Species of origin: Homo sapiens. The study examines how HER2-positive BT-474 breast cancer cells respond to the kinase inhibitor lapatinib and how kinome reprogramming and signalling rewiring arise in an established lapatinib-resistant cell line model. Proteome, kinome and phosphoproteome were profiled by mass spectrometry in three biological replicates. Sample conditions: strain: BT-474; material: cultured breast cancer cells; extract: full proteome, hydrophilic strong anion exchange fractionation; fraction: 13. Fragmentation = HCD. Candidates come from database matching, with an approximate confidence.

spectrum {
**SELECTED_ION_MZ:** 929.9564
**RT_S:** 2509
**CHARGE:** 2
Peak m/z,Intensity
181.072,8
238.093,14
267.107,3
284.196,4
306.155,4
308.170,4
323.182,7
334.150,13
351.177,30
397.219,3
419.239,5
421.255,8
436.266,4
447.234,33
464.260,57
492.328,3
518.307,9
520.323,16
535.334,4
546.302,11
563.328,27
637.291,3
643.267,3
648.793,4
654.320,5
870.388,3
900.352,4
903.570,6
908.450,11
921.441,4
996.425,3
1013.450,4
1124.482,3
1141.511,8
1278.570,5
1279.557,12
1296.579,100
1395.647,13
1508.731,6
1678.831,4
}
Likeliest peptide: [Carbamyl]-HGLLVPNNTTDQELQH
Certainty: almost certain
Chemical formula: C78H123N25O28
Precursor error: +0.7 ppm
Matched intensity: 69%
Annotated peaks: 181.072 is b1, 238.093 is b2, 267.107 is y2-NH3, 284.196 is internal GLL, 323.182 is a3, 351.177 is b3, 397.219 is y3, 436.266 is a4, 464.260 is b4, 535.334 is a5, 563.328 is b5, 637.291 is y5-NH3, 643.267 is internal PNNTTD, 648.793 is y11²⁺, 654.320 is y5, 870.388 is y7, 921.441 is p-NH3²⁺, 1278.570 is y11-H2O, 1279.557 is y11-NH3, 1296.579 is y11, 1395.647 is y12, 1508.731 is y13, 1678.831 is y15